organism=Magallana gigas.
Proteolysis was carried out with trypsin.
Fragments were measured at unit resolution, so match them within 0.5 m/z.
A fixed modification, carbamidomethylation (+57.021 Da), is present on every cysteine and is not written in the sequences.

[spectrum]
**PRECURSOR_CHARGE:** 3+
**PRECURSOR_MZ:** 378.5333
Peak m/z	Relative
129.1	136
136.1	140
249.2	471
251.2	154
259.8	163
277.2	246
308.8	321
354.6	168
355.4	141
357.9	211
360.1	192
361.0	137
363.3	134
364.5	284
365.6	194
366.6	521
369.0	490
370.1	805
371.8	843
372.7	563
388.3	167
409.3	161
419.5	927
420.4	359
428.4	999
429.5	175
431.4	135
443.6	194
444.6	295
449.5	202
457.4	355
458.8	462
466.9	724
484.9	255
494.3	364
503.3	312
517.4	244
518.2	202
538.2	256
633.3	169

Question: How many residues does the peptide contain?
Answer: 9 residues long.

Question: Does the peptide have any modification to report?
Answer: No modifications to list.

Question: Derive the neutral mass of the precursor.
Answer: 1132.578 Da, which is the difference m/z − 1.00728 multiplied by 3.

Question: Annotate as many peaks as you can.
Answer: 458.8 [b7++], 494.3 [b8++], 308.8 [b5++], 633.3 [y5], 388.3 [b3], 259.8 [y4++], 251.2 [b2 or b4++], 136.1 [Y immonium], 129.1 [y1-H2O]

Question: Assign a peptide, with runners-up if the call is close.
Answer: HIHLDYHAK - confident

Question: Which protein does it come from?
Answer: Isocitrate dehydrogenase [NAD] subunit, mitochondrial (CGI_10026892, K1QVI0), residues 552 to 560 (other genes whose proteins hold it: 2).

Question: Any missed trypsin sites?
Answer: None present.